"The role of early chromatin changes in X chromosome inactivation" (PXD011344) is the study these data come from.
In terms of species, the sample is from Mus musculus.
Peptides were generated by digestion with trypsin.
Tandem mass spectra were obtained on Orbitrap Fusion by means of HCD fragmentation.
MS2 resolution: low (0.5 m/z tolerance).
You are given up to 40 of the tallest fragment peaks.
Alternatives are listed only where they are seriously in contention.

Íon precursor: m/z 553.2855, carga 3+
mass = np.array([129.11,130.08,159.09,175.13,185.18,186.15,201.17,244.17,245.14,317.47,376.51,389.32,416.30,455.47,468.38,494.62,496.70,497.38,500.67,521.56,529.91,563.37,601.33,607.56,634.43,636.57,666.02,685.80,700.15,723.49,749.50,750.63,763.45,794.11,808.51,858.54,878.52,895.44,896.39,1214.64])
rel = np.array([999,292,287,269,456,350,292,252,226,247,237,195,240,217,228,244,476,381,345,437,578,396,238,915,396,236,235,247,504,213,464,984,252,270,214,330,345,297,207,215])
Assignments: 175.13 y1, 416.30 y3, 563.37 y4, 749.50 y5, 878.52 y6, 607.56 y9^2+, 700.15 y11^2+, 750.63 y12^2+, 500.67 y12^3+, 794.11 y13^2+, 529.91 y13^3+, 455.47 b9^2+, 763.45 b8-NH3, 1214.64 a11
Best match: ASTGKPTHEWFLQR
Est. probability: 99%
PTMs: none; Formula: C75H112N22O21; Theoretical neutral mass: 1656.8372 Da; Share of listed intensity explained: 42%; Cleavages seen: 9 of 13; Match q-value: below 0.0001; Order not fixed by the main ion series: G4-K5, P6-H8, L12-Q13